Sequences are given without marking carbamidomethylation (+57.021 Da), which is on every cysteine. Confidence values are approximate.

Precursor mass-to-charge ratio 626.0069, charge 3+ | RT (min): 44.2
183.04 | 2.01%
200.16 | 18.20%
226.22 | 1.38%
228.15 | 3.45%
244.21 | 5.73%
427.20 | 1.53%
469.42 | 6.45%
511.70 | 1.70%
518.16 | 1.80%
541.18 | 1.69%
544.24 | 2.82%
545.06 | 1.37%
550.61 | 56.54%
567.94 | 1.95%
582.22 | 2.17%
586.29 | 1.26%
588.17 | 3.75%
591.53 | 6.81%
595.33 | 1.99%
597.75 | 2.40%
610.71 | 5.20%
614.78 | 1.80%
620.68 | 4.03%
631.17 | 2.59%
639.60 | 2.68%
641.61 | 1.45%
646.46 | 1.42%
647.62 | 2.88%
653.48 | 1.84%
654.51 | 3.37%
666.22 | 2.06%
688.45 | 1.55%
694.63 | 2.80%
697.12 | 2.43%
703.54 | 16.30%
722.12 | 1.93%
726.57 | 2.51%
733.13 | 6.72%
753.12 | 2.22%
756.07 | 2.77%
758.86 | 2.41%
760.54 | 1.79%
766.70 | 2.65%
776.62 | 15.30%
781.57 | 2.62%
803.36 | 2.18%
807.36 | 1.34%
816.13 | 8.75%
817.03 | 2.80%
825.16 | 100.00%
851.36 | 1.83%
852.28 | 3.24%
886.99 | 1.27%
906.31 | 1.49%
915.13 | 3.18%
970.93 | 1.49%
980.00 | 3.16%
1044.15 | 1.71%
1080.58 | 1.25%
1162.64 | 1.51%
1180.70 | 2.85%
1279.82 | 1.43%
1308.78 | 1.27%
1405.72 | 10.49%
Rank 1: NLPSGKNYLRYTPQPK (prob. 0.99)
Chemical formula: C85H134N24O24 | Explained intensity: 60% | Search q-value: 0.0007 | Protein match: Peroxiredoxin-6 (PRDX6, A0A6J0U2T5) | Protein positions: 209-224 | Taxon: Pogona vitticeps | Observed mass: 1874.999 Da
Matched peaks: 825.16 = y14++, 550.61 = y14+++, 200.16 = a2, 776.62 = y13++, 816.13 = y14-H2O++, 733.13 = y12++, 244.21 = y2, 588.17 = y15+++, 228.15 = b2, 753.12 = b13++

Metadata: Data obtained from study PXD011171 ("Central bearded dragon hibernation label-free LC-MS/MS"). Organism: Pogona vitticeps. Proteins were cut into peptides with trypsin. Instrument for these spectra: Orbitrap Fusion Lumos. Fragment masses are of low resolution, good to about 0.5 m/z.